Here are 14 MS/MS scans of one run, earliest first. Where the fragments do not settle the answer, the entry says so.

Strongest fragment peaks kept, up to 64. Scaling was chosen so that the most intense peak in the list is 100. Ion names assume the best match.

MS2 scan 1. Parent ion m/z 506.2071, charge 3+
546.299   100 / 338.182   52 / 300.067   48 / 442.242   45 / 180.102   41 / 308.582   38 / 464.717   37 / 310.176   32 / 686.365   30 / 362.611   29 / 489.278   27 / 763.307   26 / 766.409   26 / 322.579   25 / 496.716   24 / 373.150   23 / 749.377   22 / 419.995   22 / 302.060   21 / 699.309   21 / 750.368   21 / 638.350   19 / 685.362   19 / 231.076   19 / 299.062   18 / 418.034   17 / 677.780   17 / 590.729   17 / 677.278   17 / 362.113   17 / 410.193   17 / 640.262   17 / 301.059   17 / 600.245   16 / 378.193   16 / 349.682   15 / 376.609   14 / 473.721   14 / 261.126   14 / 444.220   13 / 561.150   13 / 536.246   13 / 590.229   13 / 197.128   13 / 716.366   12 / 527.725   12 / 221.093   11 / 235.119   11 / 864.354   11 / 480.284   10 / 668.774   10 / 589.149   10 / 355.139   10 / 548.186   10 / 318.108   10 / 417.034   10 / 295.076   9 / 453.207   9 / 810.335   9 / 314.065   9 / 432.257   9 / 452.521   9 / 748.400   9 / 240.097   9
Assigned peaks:
221.093	b2
310.176	y2
480.284	y4
638.350	y6
677.278	y12(2+)
677.780	y12(2+)+i
748.400	y7-H2O
749.377	y7-NH3
766.409	y7
Candidates:
#1 YGENPHQSAGLYK with an iron(III) ion in place of three protons (+52.911 Da); the site is not settled: 40%
#2 something unlisted: 60%

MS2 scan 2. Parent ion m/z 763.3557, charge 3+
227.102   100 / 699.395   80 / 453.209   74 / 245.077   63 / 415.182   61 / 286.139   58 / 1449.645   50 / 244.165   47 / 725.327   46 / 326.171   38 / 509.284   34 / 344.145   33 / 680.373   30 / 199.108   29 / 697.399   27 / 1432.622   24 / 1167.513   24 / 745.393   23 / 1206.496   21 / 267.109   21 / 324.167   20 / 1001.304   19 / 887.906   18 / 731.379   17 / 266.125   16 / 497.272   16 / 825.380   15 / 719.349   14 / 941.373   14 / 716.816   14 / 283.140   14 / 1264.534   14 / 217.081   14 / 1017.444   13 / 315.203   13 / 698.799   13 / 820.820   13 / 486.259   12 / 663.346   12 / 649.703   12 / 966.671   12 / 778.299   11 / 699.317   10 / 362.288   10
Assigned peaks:
244.165	y2
266.125	int. GHA
283.140	int. PAN
286.139	b3
315.203	y3
326.171	int. EVP
344.145	int. VDE
415.182	b4
509.284	y5
716.816	y16-NH3(2+)
725.327	y16(2+)
825.380	y9
887.906	y19(2+)
1167.513	y13
1264.534	y14-NH3
1432.622	y16-NH3
1449.645	y16
Candidates:
#1 AVDEVPEVPANGNGNGSGN(+0.98)GHAPK: 80%
#2 something unlisted: 20%

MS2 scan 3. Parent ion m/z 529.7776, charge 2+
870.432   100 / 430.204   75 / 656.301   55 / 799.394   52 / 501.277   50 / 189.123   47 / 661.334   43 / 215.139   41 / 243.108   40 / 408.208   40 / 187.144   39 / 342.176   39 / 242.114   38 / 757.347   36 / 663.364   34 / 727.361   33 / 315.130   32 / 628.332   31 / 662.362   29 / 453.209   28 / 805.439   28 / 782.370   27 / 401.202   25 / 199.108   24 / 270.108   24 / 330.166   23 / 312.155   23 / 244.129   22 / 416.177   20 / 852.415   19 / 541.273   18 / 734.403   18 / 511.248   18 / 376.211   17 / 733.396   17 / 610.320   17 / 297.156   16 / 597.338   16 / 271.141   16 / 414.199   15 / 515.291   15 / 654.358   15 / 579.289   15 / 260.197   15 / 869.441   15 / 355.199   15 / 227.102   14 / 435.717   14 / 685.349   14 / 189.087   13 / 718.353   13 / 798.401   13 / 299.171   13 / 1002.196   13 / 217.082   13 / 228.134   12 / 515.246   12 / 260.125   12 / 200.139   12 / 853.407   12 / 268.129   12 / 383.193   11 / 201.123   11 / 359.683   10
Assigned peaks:
187.144	a2
189.123	y2
215.139	b2
243.108	int. GNA
271.141	int. VGN
299.171	int. AQV
312.155	b3-H2O
315.130	int. DAQ
330.166	b3
342.176	int. VGNA
383.193	b4-H2O
401.202	b4
414.199	y5-NH3
416.177	int. TDAQ
511.248	b5-H2O
610.320	b6-H2O
628.332	b6
685.349	b7
782.370	b8-NH3
799.394	b8
852.415	b9-H2O
853.407	b9-NH3
870.432	b9
Candidates:
#1 LTDAQVGNAVA: 99%

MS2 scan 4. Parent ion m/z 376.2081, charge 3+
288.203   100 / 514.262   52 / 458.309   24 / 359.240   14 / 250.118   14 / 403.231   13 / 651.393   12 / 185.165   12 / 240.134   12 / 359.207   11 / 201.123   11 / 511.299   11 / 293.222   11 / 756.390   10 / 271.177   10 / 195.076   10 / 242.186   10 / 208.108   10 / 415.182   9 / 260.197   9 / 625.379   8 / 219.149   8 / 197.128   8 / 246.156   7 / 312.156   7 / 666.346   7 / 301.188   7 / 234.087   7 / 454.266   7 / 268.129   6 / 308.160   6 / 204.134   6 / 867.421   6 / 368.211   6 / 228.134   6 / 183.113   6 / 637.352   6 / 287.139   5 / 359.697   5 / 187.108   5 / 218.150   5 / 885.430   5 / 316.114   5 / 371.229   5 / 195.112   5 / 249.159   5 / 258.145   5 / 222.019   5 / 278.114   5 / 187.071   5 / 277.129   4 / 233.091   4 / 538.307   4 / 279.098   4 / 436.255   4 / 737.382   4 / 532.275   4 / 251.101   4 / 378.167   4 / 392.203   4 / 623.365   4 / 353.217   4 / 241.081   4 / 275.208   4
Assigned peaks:
242.186	b2
271.177	y2-NH3
288.203	y2
353.217	b3-H2O
371.229	b3
403.231	y3
514.262	y4-H2O
532.275	y4
756.390	y6
867.421	y7-H2O
885.430	y7
Candidates:
#1 LKEE(-18.01)LEDLR: 55%
#2 LKEELE(-18.01)DLR: 30%
#3 something unlisted: 15%
Localization is not certain.

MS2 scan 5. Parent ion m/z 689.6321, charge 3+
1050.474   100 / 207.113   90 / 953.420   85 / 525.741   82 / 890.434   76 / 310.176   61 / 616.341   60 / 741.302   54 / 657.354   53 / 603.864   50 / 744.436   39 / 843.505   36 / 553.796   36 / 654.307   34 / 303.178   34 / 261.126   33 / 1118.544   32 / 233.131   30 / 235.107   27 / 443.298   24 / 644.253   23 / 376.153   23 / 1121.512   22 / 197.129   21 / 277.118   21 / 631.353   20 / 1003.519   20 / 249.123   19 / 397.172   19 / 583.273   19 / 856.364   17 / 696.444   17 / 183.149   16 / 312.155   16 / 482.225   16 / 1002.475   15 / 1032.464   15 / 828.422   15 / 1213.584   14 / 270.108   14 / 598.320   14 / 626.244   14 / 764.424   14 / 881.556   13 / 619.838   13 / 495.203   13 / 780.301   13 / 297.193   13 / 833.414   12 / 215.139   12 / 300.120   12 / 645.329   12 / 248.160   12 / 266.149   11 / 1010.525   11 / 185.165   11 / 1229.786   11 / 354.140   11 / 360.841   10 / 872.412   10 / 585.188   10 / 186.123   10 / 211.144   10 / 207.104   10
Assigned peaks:
207.113	a2
235.107	b2
266.149	int. APP
300.120	int. PSD
310.176	y2
397.172	int. PPSD
482.225	y4
525.741	y10(2+)
583.273	y5
654.307	y6
780.301	b9-H2O
856.364	y8
953.420	y9
1032.464	y10-H2O
1050.474	y10
1121.512	y11
Candidates:
#1 SFSTGGGM(+15.99)GFAPPSDATGDYK selected as M+1: 99%

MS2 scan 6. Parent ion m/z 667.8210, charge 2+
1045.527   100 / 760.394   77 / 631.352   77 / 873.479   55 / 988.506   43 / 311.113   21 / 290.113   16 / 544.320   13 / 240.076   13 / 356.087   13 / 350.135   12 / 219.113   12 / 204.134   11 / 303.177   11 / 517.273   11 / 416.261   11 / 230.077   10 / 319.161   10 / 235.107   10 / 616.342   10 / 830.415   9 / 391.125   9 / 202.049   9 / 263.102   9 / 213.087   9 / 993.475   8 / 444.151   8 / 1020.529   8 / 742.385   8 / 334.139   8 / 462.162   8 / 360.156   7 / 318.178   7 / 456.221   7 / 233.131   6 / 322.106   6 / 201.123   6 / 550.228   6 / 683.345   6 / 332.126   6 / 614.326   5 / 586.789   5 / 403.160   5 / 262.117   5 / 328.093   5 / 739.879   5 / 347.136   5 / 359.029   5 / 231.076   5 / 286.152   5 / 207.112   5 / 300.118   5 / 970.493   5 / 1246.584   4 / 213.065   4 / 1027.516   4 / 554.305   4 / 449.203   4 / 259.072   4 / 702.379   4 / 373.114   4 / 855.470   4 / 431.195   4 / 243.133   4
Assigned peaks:
243.133	int. LE
262.117	a2
286.152	y2-NH3
290.113	b2
303.177	y2
347.136	b3
391.125	int. W(+31.99)GD
416.261	y3
444.151	b4-H2O
462.162	b4
544.320	y4
614.326	y5-NH3
631.352	y5
742.385	y6-H2O
760.394	y6
855.470	y7-H2O
873.479	y7
970.493	y8-H2O
988.506	y8
1027.516	y9-H2O
1045.527	y9
Candidates:
#1 AW(+31.99)GDLESQLQR: 90%

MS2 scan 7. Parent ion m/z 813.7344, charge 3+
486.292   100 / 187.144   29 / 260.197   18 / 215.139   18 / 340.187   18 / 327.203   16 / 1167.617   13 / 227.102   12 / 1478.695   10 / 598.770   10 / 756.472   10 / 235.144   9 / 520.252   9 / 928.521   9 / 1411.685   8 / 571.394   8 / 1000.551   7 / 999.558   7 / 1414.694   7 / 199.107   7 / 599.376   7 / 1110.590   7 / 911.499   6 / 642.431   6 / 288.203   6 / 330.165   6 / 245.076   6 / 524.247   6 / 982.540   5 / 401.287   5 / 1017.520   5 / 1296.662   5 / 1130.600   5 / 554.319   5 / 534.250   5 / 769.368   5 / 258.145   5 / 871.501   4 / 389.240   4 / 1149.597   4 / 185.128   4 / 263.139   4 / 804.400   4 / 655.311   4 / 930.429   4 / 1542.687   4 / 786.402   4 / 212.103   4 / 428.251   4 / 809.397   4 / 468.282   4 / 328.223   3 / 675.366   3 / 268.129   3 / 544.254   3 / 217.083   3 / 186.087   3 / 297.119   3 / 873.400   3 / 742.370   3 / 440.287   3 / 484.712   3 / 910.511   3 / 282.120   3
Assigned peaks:
235.144	a2
258.145	y2-H2O
263.139	b2
389.240	y3
534.250	b10(2+)
544.254	b5
598.770	b11(2+)
655.311	b12(2+)
675.366	y6
769.368	b14(2+)
786.402	y7-NH3
873.400	b8
930.429	b9
1017.520	y9
1130.600	y10
Candidates:
#1 VYSGHIESGHELIDVQTGQLEK: 90%

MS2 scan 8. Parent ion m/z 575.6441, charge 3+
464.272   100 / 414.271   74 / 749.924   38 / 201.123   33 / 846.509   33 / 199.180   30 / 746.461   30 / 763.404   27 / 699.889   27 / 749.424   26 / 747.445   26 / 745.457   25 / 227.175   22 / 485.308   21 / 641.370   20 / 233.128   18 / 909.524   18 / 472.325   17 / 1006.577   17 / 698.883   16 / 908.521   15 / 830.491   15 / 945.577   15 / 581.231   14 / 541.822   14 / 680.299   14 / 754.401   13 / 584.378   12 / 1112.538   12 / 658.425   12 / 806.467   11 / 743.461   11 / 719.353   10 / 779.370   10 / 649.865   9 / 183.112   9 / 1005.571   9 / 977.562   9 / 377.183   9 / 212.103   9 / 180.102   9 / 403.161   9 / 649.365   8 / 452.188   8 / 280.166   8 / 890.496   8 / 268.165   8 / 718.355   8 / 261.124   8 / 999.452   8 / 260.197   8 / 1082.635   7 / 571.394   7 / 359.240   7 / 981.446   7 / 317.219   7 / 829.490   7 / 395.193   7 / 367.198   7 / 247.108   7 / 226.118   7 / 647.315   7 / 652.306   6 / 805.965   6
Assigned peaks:
359.240	y3
403.161	b3-NH3
472.325	y4
571.394	y5
647.315	b6
658.425	y6
718.355	b7
719.353	b7+i
745.457	y7
746.461	y7+i
908.521	y8
909.524	y8+i
1005.571	y9
1006.577	y9+i
Candidates:
#1 QYQAGVAPYSSVLALR selected as M+2: 90%

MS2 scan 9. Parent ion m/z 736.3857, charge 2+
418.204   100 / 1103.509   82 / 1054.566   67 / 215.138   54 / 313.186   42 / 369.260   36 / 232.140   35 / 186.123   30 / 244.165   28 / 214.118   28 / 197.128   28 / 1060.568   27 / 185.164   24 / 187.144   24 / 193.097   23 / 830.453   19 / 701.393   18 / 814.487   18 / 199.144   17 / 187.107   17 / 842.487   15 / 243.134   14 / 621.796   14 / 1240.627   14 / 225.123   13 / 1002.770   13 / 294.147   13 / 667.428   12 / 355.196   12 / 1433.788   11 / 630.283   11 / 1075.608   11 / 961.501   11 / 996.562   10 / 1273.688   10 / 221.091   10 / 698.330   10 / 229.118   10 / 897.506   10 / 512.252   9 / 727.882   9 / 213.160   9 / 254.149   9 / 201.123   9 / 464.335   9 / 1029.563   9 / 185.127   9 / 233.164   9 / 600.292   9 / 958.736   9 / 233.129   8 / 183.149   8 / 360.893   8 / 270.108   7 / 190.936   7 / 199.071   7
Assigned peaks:
185.164	a2
213.160	b2
232.140	y2
270.108	int. PDG
369.260	b3
418.204	y4
621.796	y12-NH3(2+)
630.283	y6
814.487	a8
842.487	b8
1054.566	b10
1103.509	y11
1240.627	b12
Candidates:
#1 LVRPASAFPDGEGR: 70%
#2 something unlisted: 30%

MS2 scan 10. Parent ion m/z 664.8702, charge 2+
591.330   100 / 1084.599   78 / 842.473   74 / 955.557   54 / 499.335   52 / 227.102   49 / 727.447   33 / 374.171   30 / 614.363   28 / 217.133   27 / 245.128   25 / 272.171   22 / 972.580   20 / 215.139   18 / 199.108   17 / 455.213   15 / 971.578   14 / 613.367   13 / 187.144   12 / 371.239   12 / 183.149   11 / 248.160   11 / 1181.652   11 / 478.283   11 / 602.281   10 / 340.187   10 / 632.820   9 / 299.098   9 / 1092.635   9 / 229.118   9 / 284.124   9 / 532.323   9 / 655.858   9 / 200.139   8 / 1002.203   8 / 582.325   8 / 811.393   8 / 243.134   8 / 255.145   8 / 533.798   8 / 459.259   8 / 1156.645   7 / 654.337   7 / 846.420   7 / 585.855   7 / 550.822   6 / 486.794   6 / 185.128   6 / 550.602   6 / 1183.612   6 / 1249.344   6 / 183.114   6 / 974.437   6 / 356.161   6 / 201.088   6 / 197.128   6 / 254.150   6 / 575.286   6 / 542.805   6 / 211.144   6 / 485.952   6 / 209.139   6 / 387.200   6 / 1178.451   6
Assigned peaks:
197.128	int. VP
199.108	int. PE-CO
215.139	int. EI-CO
217.133	a2
227.102	int. PE
229.118	int. ID
243.134	int. EI
245.128	b2
255.145	y2-NH3
272.171	y2
340.187	int. PEI
356.161	b3-H2O
371.239	y3
374.171	b3
455.213	int. PEID
478.283	y8(2+)
499.335	y4
533.798	y9-H2O(2+)
542.805	y9(2+)
582.325	y10-H2O(2+)
591.330	y10(2+)
602.281	b5
614.363	y5
655.858	prec-H2O(2+)
727.447	y6
842.473	y7
955.557	y8
1084.599	y9
1181.652	y10
Candidates:
#1 FPEIDIDKVPR: 90%

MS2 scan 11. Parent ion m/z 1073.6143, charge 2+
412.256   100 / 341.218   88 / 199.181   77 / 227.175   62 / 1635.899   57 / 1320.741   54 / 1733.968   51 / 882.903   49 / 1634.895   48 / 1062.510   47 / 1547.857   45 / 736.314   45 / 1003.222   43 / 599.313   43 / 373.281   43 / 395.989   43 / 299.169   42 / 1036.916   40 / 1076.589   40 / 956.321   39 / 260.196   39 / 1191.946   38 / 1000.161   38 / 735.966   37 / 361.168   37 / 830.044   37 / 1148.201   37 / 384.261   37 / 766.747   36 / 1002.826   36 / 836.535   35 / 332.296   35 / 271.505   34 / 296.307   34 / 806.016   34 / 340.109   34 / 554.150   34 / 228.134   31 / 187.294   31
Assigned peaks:
199.181	a2
227.175	b2
228.134	int. GGL
260.196	y2
299.169	int. INA
341.218	b3
373.281	y3
384.261	a4
412.256	b4
1320.741	y11
1547.857	y14
1634.895	y15
1635.899	y15+i
1733.968	y16
Candidates:
#1 LINAVSGGLVKEDFESLILK selected as M+1: 90%

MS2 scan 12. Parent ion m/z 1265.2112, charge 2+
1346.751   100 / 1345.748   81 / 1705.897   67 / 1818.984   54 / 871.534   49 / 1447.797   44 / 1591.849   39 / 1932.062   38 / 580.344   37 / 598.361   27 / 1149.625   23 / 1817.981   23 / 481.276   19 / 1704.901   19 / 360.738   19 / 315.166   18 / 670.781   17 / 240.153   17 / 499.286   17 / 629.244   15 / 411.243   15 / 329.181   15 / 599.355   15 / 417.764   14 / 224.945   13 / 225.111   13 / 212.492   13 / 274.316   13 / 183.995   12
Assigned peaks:
315.166	int. GTGV
329.181	int. IGTG
481.276	b6-H2O
499.286	b6
580.344	b7-H2O
598.361	b7
871.534	y8
1149.625	y10
1345.748	y12
1346.751	y12+i
1704.901	y16
1705.897	y16+i
1817.981	y17
1818.984	y17+i
Candidates:
#1 AVIGTGVILNGSTPVYDLVNGTVLR selected as M+1: 85%
#2 AVIGTGVILN(+0.98)GSTPVYDLVNGTVLR: 5%
Deamidation and a 13C precursor both add about 1 Da.

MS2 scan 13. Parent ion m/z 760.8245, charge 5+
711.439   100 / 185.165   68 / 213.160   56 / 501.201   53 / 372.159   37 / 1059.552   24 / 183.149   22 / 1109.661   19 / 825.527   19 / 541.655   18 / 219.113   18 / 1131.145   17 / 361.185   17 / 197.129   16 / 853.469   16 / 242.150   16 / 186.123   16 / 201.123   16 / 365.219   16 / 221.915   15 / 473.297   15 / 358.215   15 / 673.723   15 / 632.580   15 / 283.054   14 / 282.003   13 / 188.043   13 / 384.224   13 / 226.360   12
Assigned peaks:
185.165	a2
213.160	b2
358.215	int. PIF
365.219	int. IPPG
384.224	int. AAQI
711.439	y7
853.469	y15(2+)
1109.661	y10
1131.145	y20(2+)
Candidates:
#1 VIVGKPDTQTPIFAAQIQSVTFNPHWVIPPGILSK selected as M+1: 55%
#2 something unlisted: 45%

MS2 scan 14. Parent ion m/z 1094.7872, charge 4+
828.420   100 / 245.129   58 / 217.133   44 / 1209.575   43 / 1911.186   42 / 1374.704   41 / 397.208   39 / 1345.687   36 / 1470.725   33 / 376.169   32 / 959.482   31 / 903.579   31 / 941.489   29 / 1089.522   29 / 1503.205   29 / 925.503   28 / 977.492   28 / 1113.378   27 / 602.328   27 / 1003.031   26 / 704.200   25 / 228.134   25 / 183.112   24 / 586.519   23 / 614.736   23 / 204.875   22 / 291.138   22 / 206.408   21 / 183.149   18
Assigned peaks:
228.134	b2
376.169	int. PFM
397.208	int. PLGE
602.328	y5
828.420	y7
941.489	y8
959.482	b9-H2O
977.492	b9
1470.725	b14
Candidates:
#1 QVTIGDVTYPLGEPFMVLATQNPVEHEGTYM(+15.99)LPEAQLDR selected as M+1: 35%
#2 QVTIGDVTYPLGEPFM(+15.99)VLATQNPVEHEGTYMLPEAQLDR selected as M+1: 20%
#3 something unlisted: 45%
Localization is not certain.

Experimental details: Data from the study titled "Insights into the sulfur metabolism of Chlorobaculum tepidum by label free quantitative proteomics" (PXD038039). Sample from Chlorobaculum tepidum TLS. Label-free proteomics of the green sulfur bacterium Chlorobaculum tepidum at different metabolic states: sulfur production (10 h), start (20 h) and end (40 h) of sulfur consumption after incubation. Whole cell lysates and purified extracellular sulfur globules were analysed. Sample details: material: whole cell lysate; time: 40 hours post incubation. Proteolysis: trypsin. Precursors were fragmented using HCD.